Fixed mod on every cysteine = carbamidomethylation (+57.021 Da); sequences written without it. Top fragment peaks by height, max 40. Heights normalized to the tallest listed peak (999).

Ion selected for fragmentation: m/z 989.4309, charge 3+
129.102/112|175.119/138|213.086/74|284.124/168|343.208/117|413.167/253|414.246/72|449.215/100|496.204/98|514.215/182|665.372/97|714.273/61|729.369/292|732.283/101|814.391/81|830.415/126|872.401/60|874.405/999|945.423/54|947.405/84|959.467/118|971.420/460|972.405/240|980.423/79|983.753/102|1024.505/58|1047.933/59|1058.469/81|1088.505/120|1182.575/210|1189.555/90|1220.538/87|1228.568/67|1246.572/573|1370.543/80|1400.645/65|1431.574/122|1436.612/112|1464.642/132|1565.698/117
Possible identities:
* KVEEEQEADEEDVSEEEAEDREGASK - tentative, 60%
Peak annotations:
mz,ion
1431.574,b12+
129.102,y1-H2O+
1436.612,y13+
983.753,precursor-NH3+++
1220.538,y11+
1058.469,b9+
872.401,b7+
1047.933,y19++
945.423,y9-NH3+

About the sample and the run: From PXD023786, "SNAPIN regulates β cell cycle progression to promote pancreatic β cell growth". In terms of species, the sample is from Mus musculus. The study asks how SNAPIN promotes pancreatic beta cell growth. Flag-tagged SNAPIN or an empty vector was expressed in mouse Min6 beta cells and immunoprecipitated with Flag beads in triplicate, and the bound proteins were identified by LC-MS/MS to find SNAPIN-interacting proteins. Protein digestion was performed with trypsin. Peptides were fragmented with HCD and the spectra were recorded on Orbitrap Fusion Lumos.